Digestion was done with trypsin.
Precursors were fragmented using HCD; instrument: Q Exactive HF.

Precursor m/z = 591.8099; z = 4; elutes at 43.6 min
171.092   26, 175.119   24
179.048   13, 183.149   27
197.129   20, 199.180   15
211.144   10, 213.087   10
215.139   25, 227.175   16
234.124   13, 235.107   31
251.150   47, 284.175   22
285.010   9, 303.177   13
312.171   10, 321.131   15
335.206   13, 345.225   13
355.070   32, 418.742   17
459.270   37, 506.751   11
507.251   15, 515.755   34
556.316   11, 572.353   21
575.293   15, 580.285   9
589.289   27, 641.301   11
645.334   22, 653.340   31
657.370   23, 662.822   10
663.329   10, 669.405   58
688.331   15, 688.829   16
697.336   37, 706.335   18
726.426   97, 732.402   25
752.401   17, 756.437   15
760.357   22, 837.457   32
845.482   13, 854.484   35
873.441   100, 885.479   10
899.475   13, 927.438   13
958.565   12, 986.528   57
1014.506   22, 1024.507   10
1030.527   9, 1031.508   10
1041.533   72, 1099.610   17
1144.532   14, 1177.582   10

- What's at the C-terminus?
  Arginine, written R.

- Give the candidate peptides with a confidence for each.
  {"LHTLNHQGEFFSVQGPLNIGR": 0.99}

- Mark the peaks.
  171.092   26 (unknown), 175.119   24 (y1+)
179.048   13 (unknown), 183.149   27 (unknown)
197.129   20 (unknown), 199.180   15 (unknown)
211.144   10 (unknown), 213.087   10 (unknown)
215.139   25 (unknown), 227.175   16 (unknown)
234.124   13 (unknown), 235.107   31 (unknown)
251.150   47 (b2+), 284.175   22 (unknown)
285.010   9 (unknown), 303.177   13 (unknown)
312.171   10 (unknown), 321.131   15 (unknown)
335.206   13 (y6++), 345.225   13 (y3+)
355.070   32 (unknown), 418.742   17 (unknown)
459.270   37 (y4+), 506.751   11 (b9-H2O++)
507.251   15 (b9-NH3++), 515.755   34 (b9++)
556.316   11 (unknown), 572.353   21 (y5+)
575.293   15 (unknown), 580.285   9 (b10-H2O++)
589.289   27 (b10++), 641.301   11 (unknown)
645.334   22 (unknown), 653.340   31 (unknown)
657.370   23 (unknown), 662.822   10 (b11++)
663.329   10 (b11++ 13C), 669.405   58 (y6+)
688.331   15 (unknown), 688.829   16 (unknown)
697.336   37 (b12-H2O++), 706.335   18 (b12++)
726.426   97 (y7+), 732.402   25 (unknown)
752.401   17 (unknown), 756.437   15 (unknown)
760.357   22 (unknown), 837.457   32 (y8-NH3+)
845.482   13 (unknown), 854.484   35 (y8+)
873.441   100 (unknown), 885.479   10 (unknown)
899.475   13 (unknown), 927.438   13 (unknown)
958.565   12 (unknown), 986.528   57 (unknown)
1014.506   22 (unknown), 1024.507   10 (unknown)
1030.527   9 (unknown), 1031.508   10 (unknown)
1041.533   72 (unknown), 1099.610   17 (unknown)
1144.532   14 (unknown), 1177.582   10 (b10+)

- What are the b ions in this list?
  b2, b9, b10, b11 and b12.

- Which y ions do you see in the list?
  y1, y3, y4, y5, y6, y7 and y8.